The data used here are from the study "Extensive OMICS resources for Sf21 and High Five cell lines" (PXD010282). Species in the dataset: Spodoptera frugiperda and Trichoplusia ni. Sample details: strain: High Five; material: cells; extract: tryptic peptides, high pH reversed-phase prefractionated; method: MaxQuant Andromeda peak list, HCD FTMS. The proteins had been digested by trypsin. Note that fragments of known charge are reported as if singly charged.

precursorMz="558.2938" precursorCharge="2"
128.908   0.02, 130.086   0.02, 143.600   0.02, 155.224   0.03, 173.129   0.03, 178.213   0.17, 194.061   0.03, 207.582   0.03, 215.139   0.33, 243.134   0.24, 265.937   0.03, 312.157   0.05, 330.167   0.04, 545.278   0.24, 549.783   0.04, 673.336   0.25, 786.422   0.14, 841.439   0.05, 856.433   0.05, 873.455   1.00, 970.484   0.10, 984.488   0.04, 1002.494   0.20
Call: IESLQQQNR 0.99
PTMs: none
Molecular formula: C45H78N16O17
Monoisotopic mass: 1114.5731 Da
Intensity explained: 83%
Backbone bonds with an ion: 5 of 8
Stretches of unproven order: Q6-R9
Assignments: a2 215.139, b2 243.134, b3-H2O 312.157, b3 330.167, y4 545.278, precursor-NH3^2 549.783, y5 673.336, y6 786.422, y7-NH3 856.433, y7 873.455, y8-H2O 984.488, y8 1002.494